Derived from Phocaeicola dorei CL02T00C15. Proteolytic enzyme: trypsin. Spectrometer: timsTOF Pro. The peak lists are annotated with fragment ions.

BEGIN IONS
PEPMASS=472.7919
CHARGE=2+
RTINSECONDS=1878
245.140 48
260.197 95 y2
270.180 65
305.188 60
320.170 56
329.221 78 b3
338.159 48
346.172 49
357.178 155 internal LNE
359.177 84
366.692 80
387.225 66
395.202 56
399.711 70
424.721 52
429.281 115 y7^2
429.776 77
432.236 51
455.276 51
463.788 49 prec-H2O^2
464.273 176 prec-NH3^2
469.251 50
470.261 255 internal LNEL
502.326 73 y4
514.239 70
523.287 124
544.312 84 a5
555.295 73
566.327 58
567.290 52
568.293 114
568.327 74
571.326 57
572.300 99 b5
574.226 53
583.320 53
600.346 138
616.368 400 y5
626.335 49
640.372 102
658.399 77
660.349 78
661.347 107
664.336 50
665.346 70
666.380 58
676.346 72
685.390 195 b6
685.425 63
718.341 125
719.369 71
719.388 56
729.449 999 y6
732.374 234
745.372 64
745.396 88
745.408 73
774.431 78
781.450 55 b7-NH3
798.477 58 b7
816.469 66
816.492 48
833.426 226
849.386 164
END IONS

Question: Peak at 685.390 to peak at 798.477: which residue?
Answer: The gap amounts to 113.087; the matching residue is leucine or isoleucine (L/I) at residue mass 113.084.

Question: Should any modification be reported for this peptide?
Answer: No, none to report.

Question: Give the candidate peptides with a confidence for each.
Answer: SKLNELLK
ID confidence: high

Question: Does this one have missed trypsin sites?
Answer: Missed sites: 1, after K2.

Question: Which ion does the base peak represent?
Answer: The ion y6 accounts for m/z 729.449: the last 6 residues (LNELLK), charge 1+.

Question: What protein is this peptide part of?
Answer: AhpC/TSA family protein (FSA04_22175, A0A5C6KE15), residues 356 to 363 (shared; other genes: 3).

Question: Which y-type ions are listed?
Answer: y2, y4, y5, y6 and y7.